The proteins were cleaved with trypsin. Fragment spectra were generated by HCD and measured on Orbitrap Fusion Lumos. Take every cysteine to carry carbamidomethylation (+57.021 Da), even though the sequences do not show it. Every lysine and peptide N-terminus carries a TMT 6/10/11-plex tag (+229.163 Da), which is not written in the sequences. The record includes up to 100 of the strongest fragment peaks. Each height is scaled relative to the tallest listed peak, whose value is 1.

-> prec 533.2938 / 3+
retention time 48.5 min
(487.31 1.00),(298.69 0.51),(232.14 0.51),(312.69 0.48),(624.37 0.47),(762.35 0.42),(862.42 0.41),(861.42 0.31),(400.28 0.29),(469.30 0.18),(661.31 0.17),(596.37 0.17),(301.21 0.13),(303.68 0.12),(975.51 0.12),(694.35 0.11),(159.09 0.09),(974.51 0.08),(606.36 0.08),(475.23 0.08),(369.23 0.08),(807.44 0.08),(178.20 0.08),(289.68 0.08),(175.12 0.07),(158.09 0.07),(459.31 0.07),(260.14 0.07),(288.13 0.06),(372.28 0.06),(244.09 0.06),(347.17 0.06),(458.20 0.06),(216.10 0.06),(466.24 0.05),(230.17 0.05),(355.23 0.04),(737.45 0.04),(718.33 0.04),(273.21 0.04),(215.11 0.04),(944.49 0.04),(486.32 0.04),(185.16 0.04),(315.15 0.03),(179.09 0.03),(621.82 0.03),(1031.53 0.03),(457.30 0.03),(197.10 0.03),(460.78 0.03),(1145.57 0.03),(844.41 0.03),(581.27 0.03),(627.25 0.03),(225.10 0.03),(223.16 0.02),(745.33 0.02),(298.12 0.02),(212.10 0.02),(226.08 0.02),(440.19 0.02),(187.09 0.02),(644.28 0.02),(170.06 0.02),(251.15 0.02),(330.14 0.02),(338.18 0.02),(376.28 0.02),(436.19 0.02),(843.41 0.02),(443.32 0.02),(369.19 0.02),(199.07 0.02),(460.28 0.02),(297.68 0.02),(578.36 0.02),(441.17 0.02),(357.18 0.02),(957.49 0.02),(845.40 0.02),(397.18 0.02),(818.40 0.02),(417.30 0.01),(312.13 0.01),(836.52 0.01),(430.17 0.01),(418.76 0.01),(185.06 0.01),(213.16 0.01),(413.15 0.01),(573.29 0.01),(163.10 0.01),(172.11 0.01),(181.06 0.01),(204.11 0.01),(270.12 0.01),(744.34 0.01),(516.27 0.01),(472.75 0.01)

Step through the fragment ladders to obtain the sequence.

Precursor m/z 533.2938 at 3+ works out to 1596.860 Da neutral mass.

Start at 19.018 (water plus a proton) and follow the y series from the C-terminus:
y1 175.12: +156.10 = R
y2 232.14: +57.02 = G
y3 347.17: +115.03 = D
y4 475.23: +128.06 = Q
y5 661.31: +186.08 = W
y6 762.35: +101.04 = T
y7 861.42: +99.07 = V
y8 974.51: +113.09 = L/I
From the end of the y ladder to the whole peptide (MH+): 623.36 = a stretch of undetermined residues

Reading from the N-terminal end, the b series starts at a proton (1.007):
b1 301.21: +300.20 = A with the terminal +229.16
b2 400.28: +99.07 = V
b3 487.31: +87.03 = S
b4 624.37: +137.06 = H
b5 737.45: +113.08 = L/I
b6 836.52: +99.07 = V

The peptide AVSHLVTWQDGR is the match, with a theoretical mass of 1596.858 Da. The masses do not tell L from I, so that choice is not read from the ladders.

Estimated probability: 0.99
Fragment ions: [(175.12, "y1"), (232.14, "y2"), (347.17, "y3"), (475.23, "y4"), (661.31, "y5"), (762.35, "y6"), (861.42, "y7"), (974.51, "y8"), (301.21, "b1"), (400.28, "b2"), (487.31, "b3"), (624.37, "b4"), (312.69, "b4++"), (737.45, "b5"), (369.23, "b5++"), (836.52, "b6"), (418.76, "b6++"), (158.09, "y1-NH3"), (215.11, "y2-NH3"), (330.14, "y3-NH3"), (458.20, "y4-NH3"), (644.28, "y5-NH3"), (744.34, "y6-H2O"), (843.41, "y7-H2O"), (469.30, "b3-H2O"), (606.36, "b4-H2O"), (303.68, "b4-H2O++"), (460.28, "b7-H2O++"), (273.21, "a1"), (372.28, "a2"), (459.31, "a3"), (596.37, "a4"), (185.16, "int(LV-CO)"), (197.10, "int(SH-CO)"), (213.16, "int(LV)"), (216.10, "int(QD-CO)"), (223.16, "int(HL-CO)"), (225.10, "int(SH)"), (244.09, "int(QD)"), (251.15, "int(HL)"), (260.14, "int(TW-CO)"), (270.12, "int(TW-H2O)"), (288.13, "int(TW)"), (315.15, "int(WQ)"), (338.18, "int(SHL)"), (430.17, "int(WQD)"), (159.09, "imm. W"), (230.17, "intact tag")]